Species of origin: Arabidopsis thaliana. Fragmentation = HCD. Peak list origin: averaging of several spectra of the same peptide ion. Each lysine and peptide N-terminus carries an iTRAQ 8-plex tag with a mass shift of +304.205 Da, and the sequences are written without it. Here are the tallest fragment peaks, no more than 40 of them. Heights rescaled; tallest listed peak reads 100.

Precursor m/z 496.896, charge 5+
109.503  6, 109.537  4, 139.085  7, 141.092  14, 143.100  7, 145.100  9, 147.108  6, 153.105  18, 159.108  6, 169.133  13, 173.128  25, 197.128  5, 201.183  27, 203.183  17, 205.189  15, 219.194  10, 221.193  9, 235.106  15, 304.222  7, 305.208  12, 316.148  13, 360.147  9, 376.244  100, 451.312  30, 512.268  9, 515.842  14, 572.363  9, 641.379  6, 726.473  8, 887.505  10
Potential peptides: {"APVSLDFETSVFKK": "90%"}
Mods: only the fixed ones | Molecular formula: C94[13C]21H186N25[15N]3O31 | Calculated monoisotopic mass: 2479.4454 Da | Cleavages seen: 5 of 13 | Protein: Ketol-acid reductoisomerase, chloroplastic (At3g58610, Q05758) | Residues: 76-89 | Protein's organism: Arabidopsis thaliana | Order not shown by the fragments: P2-V3, S4-D6, F7-V11, F12-K13
Peaks accounted for: y1 = 451.312; y3++ = 515.842; b1 = 376.244; b3 = 572.363; b6 = 887.505; b4-H2O = 641.379; internal-SLD = 316.148; internal-PVSLD = 512.268; cleaved tag = 305.208